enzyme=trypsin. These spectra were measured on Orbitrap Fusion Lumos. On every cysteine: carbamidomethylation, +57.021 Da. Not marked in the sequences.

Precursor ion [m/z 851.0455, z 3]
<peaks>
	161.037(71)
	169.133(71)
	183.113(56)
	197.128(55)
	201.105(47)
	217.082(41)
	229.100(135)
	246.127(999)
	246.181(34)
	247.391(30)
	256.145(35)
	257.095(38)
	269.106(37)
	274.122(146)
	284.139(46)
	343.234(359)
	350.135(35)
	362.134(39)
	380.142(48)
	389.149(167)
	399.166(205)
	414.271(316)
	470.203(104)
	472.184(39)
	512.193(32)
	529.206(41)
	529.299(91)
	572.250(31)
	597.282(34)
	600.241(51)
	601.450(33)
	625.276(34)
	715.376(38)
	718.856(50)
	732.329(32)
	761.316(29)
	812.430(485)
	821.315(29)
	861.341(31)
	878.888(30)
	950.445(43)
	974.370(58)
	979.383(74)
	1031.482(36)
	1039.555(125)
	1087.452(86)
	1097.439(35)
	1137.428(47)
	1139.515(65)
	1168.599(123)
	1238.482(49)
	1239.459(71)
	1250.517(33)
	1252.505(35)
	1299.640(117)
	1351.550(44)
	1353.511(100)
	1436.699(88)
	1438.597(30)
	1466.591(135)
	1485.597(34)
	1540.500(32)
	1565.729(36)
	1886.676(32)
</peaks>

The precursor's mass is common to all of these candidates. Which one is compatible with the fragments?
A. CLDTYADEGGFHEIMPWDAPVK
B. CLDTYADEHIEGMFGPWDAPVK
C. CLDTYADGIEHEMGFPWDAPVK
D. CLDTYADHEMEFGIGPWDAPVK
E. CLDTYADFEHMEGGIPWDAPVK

CLDTYADFEHMEGGIPWDAPVK, choice E.

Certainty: 0.99
Peak labels: 246.181 y2 +VK; 343.234 y3 +P; 414.271 y4 +A; 529.299 y5 +D; 715.376 y6 +W; 812.430 y7 +P; 1039.555 y10 +GGI; 1168.599 y11 +E; 1299.640 y12 +M; 1436.699 y13 +H; 718.856 y13^2; 1565.729 y14 +E; 1031.482 y18^2; 1139.515 y20^2 +DT; 274.122 b2 +CL; 389.149 b3 +D; 1252.505 b10; 256.145 y5-H2O^2; 472.184 b4-H2O; 821.315 b7-H2O; 246.127 a2; 169.133 int(PV-CO); 197.128 int(PV); 217.082 int(DT); 269.106 int(HM); 284.139 int(PW); 350.135 int(YAD); 362.134 int(DTY-H2O); 380.142 int(DTY); 399.166 int(PWD); 470.203 int(PWDA); 529.206 int(DFEH)